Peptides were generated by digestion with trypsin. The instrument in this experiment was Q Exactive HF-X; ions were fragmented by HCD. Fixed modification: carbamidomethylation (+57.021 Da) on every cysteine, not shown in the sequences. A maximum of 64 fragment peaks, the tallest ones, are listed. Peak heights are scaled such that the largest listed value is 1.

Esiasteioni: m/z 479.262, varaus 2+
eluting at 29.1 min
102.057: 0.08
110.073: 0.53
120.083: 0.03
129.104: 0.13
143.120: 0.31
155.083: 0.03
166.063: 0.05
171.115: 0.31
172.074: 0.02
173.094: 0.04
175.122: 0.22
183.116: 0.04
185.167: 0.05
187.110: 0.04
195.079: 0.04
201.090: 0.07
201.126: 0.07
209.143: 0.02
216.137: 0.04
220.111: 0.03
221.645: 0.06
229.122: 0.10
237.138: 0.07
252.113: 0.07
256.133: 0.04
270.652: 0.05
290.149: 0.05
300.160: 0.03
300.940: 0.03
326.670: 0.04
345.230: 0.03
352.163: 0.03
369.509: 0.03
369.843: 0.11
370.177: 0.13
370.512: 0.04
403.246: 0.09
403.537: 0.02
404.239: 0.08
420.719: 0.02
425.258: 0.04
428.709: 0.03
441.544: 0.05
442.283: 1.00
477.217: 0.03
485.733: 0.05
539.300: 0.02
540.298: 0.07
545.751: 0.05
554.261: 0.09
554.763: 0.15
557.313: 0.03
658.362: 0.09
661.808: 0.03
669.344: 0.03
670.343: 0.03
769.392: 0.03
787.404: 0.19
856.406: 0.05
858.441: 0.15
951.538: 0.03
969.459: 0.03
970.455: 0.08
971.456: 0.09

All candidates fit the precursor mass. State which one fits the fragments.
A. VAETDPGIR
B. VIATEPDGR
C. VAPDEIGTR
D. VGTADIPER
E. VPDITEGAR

A, that is, VAETDPGIR. Matching the b and y ions to the spectrum gives 10 for A, 2 for B, 4 for C, 2 for D and 2 for E.

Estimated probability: 99%
Assigned peaks:
175.122  y(1)
345.230  y(3)
442.283  y(4)
221.645  y(4)^2
557.313  y(5)
658.362  y(6)
787.404  y(7)
858.441  y(8)
171.115  b(2)
300.160  b(3)
425.258  y(4)-17
539.300  y(5)-18
769.392  y(7)-18
420.719  y(8)-18^2
143.120  a(2)
155.083  internal-PG
173.094  internal-AE-28
201.090  internal-AE
102.057  immonium E